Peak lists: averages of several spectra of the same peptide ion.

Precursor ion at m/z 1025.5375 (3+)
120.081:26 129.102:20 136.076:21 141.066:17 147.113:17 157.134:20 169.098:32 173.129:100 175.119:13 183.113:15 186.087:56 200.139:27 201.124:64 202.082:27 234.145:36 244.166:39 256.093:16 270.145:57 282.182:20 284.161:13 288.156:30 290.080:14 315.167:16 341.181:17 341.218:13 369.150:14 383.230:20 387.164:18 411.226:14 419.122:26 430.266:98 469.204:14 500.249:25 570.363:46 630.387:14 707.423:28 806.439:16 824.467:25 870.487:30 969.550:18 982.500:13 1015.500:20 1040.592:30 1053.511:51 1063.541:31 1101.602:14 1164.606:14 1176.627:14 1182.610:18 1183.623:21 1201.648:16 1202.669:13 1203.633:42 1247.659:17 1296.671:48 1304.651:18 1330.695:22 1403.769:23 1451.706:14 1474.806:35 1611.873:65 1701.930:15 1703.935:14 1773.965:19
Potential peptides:
1) ANSNIC[Carbamidomethyl]TSQVLLAN[Deamidated]IASLYAVYHGPVGLK	strong, 90%
Mods: carbamidomethylation on C6 and deamidation on N14; Calculated monoisotopic mass: 3073.5907 Da; Share of listed intensity explained: 26%; Bonds covered: 12 of 28; Protein match: Glycine dehydrogenase (decarboxylating) (gcvP, P33195); Order taken from the database: A1-N2, S3-N4, C6-L12, A13-I15, S17-Y19, G24-L28
Annotation: y1-H2O = 129.102, Imm-Y = 136.076, y1 = 147.113, b2 = 186.087, b3-NH3 = 256.093, SNI internal = 315.167, QVL internal = 341.218, b4-H2O = 369.150, b4 = 387.164, b5 = 500.249, y6 = 570.363, y7 = 707.423, y8 = 870.487, y9 = 969.550, y10 = 1040.592, y13 = 1403.769, y14 = 1474.806, y17 = 1773.965

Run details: The sample is from Escherichia coli. The technique used to fragment the peptides was HCD.